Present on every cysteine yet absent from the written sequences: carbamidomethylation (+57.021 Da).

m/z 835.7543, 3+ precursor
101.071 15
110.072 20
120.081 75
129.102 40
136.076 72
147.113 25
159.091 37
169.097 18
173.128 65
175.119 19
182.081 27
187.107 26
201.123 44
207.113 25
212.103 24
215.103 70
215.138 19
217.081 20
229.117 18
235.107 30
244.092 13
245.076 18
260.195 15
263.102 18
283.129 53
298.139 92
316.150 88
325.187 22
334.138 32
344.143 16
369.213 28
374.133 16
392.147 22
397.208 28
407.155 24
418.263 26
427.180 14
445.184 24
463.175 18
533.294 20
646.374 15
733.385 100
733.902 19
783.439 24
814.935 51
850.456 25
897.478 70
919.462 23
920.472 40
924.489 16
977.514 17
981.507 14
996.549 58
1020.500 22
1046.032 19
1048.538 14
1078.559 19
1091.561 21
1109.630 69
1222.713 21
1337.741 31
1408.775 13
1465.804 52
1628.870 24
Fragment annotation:
| m/z | ion |
|---|---|
| 298.139 | b3-H2O |
| 316.150 | b3 |
| 120.081 | imm. F |
| 136.076 | imm. Y |
| 215.103 | b2 |
| 897.478 | y8 |
| 1109.630 | y10 |
| 996.549 | y9 |
| 1465.804 | y14 |
| 814.935 | y15^2 |
| 201.123 | y4-NH3^2 |
| 129.102 | y1-H2O |
| 334.138 | DFA internal |
| 1337.741 | y12 |
| 235.107 | AY internal |
| 397.208 | b4-H2O |
| 418.263 | y4 |
| 187.107 | a2 |
| 207.113 | AY-CO internal |
| 147.113 | y1 |
| 850.456 | y16^2 |
| 1628.870 | y15 |
| 783.439 | y7 |
| 407.155 | YGAD internal |
| 392.147 | EDF internal |
| 1222.713 | y11 |
| 533.294 | y5 |
| 110.072 | imm. H |
| 217.081 | DT internal |
| 1046.032 | y19^2 |
| 215.138 | TL internal |
| 229.117 | VE internal |
| 263.102 | DF internal |
| 245.076 | ED internal |
| 374.133 | EDF-H2O internal |
| 344.143 | VED internal |
| 260.195 | y2 |
| 646.374 | y6 |
| 981.507 | y18^2 |
| 244.092 | GAD internal |
| 1408.775 | y13 |
Interpretation: VDTVEDFAYGADILVNHLDGTLK
Est. probability: 99%
Calculated mass: 2504.2435 Da; Explained intensity: 68%; Backbone bonds with an ion: 19 of 22; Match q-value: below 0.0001; From protein: Lecithin retinol acyltransferase (Lrat, Q9JI60); Residues: 110-132; Neutral mass: 2504.241 Da; Order taken from the database: V1-D2, D6-F7, G20-T21

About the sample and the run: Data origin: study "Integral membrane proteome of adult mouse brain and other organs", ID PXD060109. The sample was taken from Mus musculus. Proteins were cut into peptides with trypsin.